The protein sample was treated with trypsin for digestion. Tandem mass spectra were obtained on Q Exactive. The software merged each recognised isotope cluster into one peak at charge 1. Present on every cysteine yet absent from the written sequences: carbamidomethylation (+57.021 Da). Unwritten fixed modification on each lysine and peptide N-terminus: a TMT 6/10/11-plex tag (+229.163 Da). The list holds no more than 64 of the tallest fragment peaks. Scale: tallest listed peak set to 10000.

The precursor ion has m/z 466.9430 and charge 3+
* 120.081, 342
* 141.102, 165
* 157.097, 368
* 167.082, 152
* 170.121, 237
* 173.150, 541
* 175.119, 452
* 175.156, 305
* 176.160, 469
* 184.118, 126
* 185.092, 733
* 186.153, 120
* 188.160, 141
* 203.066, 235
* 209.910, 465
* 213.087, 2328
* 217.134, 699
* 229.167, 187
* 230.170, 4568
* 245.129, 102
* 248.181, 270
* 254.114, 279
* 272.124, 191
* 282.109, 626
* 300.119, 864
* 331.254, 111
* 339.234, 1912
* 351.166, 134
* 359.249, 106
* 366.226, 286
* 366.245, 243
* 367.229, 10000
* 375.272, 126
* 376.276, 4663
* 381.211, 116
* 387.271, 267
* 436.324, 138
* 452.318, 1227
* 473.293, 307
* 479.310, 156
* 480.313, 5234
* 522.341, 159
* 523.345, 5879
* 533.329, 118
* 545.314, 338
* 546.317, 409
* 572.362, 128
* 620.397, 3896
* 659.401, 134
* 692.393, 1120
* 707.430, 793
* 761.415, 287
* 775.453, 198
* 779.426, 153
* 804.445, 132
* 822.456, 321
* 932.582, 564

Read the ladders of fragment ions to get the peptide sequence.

Given a precursor m/z of 466.9430 and a charge of 3+, the neutral mass equals 1397.807 Da.

y series from the C-terminal end, starting value H2O + H+ (19.018):
y1 376.276: +357.258 = K(+229.16)
y2 523.345: +147.069 = F
y3 620.397: +97.052 = P
y4 707.430: +87.033 = S
y5 822.456: +115.026 = D
Delta mass, final y ion to intact peptide (MH+): 576.36 = an unresolved gap

The b-ion series, read from the N-terminus, with a start of 1.007 (one proton):
b1 367.229: +366.222 = H with the terminal +229.16
b2 480.313: +113.084 = L/I
b4 692.393: +212.080 = possibly D + P
b5 779.426: +87.033 = S
What remains between the final b ion and the whole peptide (MH+, less water)? 601.38 = an unresolved gap

Given the precursor mass, the b ion at 480.313 and the y ion at 822.456 break bonds that are 97.05 apart: P

The matched sequence, HIPDSPFK, has a theoretical mass of 1397.807 Da. Caveat: nothing in these steps tells L from I.

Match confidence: 99%
Peak labels: y1 at 376.276, y2 at 523.345, y3 at 620.397, y4 at 707.430, y5 at 822.456, b1 at 367.229, b1(2+) at 184.118, b2 at 480.313, b4 at 692.393, b5 at 779.426, y1-17 at 359.249, y5-18 at 804.445, b5-18 at 761.415, b5-18(2+) at 381.211, a1 at 339.234, a2 at 452.318, internal SP-28 at 157.097, internal SP-18 at 167.082, internal SP at 185.092, internal DS at 203.066, internal PD at 213.087, internal PF-28 at 217.134, internal PF at 245.129, internal PDS-18 at 282.109, internal PDS at 300.119, F immonium at 120.081, whole tag at 230.170